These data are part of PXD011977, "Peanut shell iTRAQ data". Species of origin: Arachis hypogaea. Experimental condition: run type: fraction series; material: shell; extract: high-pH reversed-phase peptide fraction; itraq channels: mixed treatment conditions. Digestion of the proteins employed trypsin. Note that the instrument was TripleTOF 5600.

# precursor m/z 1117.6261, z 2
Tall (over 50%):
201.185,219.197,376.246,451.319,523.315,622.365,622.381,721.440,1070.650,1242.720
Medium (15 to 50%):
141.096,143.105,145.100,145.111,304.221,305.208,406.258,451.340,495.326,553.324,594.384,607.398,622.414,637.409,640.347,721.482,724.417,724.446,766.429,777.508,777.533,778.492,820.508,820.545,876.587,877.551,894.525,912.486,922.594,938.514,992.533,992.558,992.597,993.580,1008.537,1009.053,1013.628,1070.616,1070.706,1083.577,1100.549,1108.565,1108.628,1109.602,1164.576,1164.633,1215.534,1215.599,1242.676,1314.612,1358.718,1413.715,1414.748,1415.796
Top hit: [+304.2054]-AFVVVGDGN[+0.9840]GHVGLGVK[+304.2054]
ID confidence: almost certain, 98%
Close rivals: none in contention
Mods: an iTRAQ 8-plex tag on the N-terminus, deamidation on N9 and an iTRAQ 8-plex tag on K17
Theoretical neutral mass: 2233.2680 Da
Error: -13.6 ppm
Share of listed intensity explained: 46%
Bond coverage: 13 of 16
Protein match: Small ribosomal subunit protein uS5 (Ahy_A02g005645, A0A445E7V8)
Location: 110-126
Order not shown by the fragments: G8-N9, G13-L14, G15-V16
Peaks accounted for: intact tag 305.208, b1 376.246, y1 451.319, a2 495.326, b2 523.315, a3 594.384, y3 607.398, b3 622.381, b4 721.440, y5 777.508, b5 820.508, y6 876.587, b6 877.551, b7 992.558, y7 1013.628, y8 1070.650, p-H2O 2+ 1108.628, b9 1164.633, y10 1242.720, b11 1358.718, y12 1414.748